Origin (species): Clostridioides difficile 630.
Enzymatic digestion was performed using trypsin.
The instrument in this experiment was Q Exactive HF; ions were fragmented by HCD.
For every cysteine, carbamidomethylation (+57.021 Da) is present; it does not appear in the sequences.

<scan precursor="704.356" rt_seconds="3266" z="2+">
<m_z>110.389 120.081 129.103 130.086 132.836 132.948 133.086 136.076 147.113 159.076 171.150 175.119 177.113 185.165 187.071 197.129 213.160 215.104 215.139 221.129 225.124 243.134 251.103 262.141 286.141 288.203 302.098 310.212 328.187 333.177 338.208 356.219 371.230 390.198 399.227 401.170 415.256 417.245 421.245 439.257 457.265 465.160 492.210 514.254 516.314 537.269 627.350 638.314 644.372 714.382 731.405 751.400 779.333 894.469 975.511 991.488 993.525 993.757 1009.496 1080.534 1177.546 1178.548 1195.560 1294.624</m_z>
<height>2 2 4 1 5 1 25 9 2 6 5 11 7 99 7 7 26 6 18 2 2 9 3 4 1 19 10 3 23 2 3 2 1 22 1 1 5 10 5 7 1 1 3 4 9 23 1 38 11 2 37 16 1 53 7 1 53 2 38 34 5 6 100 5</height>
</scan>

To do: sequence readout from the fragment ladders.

At charge 2+, a precursor m/z of 704.356 gives a neutral mass of 1406.697 Da.

Beginning at water plus a proton (19.018), read the y ions from the C-terminus:
y1 175.119: +156.101 = R
y2 288.203: +113.084 = L/I
y3 417.245: +129.042 = E
y4 516.314: +99.069 = V
y5 644.372: +128.058 = Q
y6 731.405: +87.033 = S
y7 894.469: +163.064 = Y
y8 1009.496: +115.027 = D
y9 1080.534: +71.038 = A
y10 1195.560: +115.026 = D
y11 1294.624: +99.064 = V
From the last y ion to the intact peptide (MH+): 113.08 = L/I

b series (read from the N-terminus; start 1.007, a proton):
b2 213.160: +212.153 = a gap (could be L/I + V, in either order)
b3 328.187: +115.027 = D
b4 399.227: +71.040 = A
b5 514.254: +115.027 = D

The match is LVDADYSQVELR (calculated mass 1406.704 Da). The masses do not tell L from I, so that choice is not read from the ladders.

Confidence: confident, 99%
Fragment assignments: 136.076 immonium Y; 159.076 internal DA-CO; 175.119 y1; 185.165 a2; 187.071 internal DA; 213.160 b2; 215.104 internal VD; 215.139 internal EL-CO; 225.124 internal EL-H2O; 243.134 internal EL; 251.103 internal YS; 286.141 internal VDA; 288.203 y2; 302.098 internal DAD; 328.187 b3; 371.230 a4; 399.227 b4; 401.170 internal VDAD; 417.245 y3; 465.160 internal DADY; 514.254 b5; 516.314 y4; 627.350 y5-NH3; 644.372 y5; 714.382 y6-NH3; 731.405 y6; 894.469 y7; 1009.496 y8; 1080.534 y9; 1177.546 y10-H2O; 1178.548 y10-H2O M+1; 1195.560 y10; 1294.624 y11